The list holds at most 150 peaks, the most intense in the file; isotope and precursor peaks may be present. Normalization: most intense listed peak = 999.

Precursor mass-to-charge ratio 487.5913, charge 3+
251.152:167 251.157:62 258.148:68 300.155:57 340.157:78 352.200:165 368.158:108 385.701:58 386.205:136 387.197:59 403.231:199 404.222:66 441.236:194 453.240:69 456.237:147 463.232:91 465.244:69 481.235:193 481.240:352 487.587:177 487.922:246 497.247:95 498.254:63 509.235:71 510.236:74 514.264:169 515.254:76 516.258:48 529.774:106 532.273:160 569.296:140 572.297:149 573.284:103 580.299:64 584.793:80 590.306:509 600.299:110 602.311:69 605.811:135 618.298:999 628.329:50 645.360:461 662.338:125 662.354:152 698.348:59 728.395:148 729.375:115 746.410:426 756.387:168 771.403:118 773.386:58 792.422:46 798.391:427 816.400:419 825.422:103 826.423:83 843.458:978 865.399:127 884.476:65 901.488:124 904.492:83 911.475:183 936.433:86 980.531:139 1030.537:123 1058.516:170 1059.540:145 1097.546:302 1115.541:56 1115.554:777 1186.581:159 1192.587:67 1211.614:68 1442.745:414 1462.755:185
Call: HLTEHPTLEGAQK - 0.99
Mods: none; Precursor mass error: +6.9 ppm; Matched intensity: 75%; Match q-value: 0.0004; Neutral mass: 1459.752 Da; Cleavage: one end was not made by the enzyme; Residues the ladder does not order: Q12-K13
Annotated peaks: 618.298 [b5], 843.458 [y8], 1115.554 [b10], 590.306 [a5], 645.360 [y6], 798.391 [b7-H2O], 746.410 [y7], 816.400 [b7], 481.240 [b4], 1097.546 [b10-H2O], 487.922 [precursor^3 isotope], 403.231 [y4], 441.236 [PTLE internal], 911.475 [b8-H2O], 487.587 [precursor^3], 1058.516 [b9], 514.264 [y5-H2O], 251.152 [b2], 352.200 [b3], 532.273 [y5], 1186.581 [b11], 662.354 [y12^2], 728.395 [y7-H2O], 456.237 [b8-H2O^2], 569.296 [PTLEGA internal], 980.531 [y9], 386.205 [y4-NH3], 605.811 [y11^2], 1030.537 [a9], 729.375 [y7-NH3], 600.299 [b5-H2O], 368.158 [TEH internal], 529.774 [b9^2], 463.232 [b4-H2O], 584.793 [b11-H2O^2], 515.254 [y5-NH3], 465.244 [b8^2], 258.148 [y2-NH3], 1192.587 [y11-H2O], 498.254 [PTLEG internal], 300.155 [LEG internal], 628.329 [y6-NH3], 516.258 [y5-NH3 isotope]

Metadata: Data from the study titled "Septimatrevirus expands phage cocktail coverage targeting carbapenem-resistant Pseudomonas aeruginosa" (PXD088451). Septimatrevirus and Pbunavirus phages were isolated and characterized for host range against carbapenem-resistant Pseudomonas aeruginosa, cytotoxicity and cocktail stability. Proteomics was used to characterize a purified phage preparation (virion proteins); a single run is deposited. Digestion protease: trypsin. Instrument used: timsTOF HT.